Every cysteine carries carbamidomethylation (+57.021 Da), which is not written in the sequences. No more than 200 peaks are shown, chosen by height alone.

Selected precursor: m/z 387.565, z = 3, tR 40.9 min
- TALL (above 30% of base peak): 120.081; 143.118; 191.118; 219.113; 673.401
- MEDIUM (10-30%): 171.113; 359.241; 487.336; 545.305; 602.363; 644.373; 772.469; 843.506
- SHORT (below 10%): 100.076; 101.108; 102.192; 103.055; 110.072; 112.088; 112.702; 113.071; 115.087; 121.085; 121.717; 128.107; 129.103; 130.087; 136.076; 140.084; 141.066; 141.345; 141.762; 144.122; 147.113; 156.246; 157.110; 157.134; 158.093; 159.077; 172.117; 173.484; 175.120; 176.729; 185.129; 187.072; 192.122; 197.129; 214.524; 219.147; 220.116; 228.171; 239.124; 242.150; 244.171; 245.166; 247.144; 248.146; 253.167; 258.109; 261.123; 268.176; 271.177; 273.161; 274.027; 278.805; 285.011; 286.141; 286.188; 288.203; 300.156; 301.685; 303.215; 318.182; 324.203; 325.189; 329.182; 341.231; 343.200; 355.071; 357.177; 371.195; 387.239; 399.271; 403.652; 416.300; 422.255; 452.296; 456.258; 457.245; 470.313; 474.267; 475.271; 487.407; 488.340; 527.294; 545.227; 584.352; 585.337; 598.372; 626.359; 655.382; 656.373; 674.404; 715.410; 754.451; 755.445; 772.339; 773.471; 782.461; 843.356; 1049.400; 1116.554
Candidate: AVFAVADAIRK
Estimated probability: 99%
Modified residues: none | Theoretical neutral mass: 1159.6713 Da | Matched intensity: 83% | Bonds covered: 9 of 10
What each peak is:
- Imm-F, 120.081
- a2, 143.118
- y6, 673.401
- internal FA-CO, 191.118
- internal FA, 219.113
- y4, 487.336
- y7, 772.469
- y5, 602.363
- b2, 171.113
- y8, 843.506
- y2-NH3, 286.188
- b3, 318.182
- y3, 416.300
- internal ADA, 258.109
- y2, 303.215
- y4 2+, 244.171
- y4-NH3, 470.313
- y1-H2O, 129.103
- y5-NH3, 585.337
- internal VF, 247.144
- internal VAD, 286.141
- y1, 147.113
- internal AVAD, 357.177
- internal AD, 187.072
- Imm-F isotope, 121.085
- Imm-R-NH3, 112.088
- y6-NH3, 656.373
- internal AIR, 341.231
- internal AI-CO, 157.134
- internal FA-CO isotope, 192.122
- internal AI, 185.129
- y1-NH3, 130.087
- y6 isotope, 674.404
- internal AD-CO, 159.077
- y8 2+, 422.255
- y3-NH3, 399.271
- y7-NH3, 755.445
- internal AVA, 242.150
- y7 isotope, 773.471
- y5-H2O, 584.352
- internal DAIR, 456.258
- y4 isotope, 488.340
- internal ADAI, 371.195
- y5 2+, 301.685
- internal FA isotope, 220.116
- y7-H2O, 754.451
- internal DAI, 300.156
- a2 isotope, 144.122
- Imm-K, 101.108
- internal VF isotope, 248.146
- b2 isotope, 172.117

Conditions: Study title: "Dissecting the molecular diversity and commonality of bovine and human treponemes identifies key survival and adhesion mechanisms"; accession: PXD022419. Sample details: material: cell pellet. Protease used: trypsin. Spectra were acquired on Q Exactive.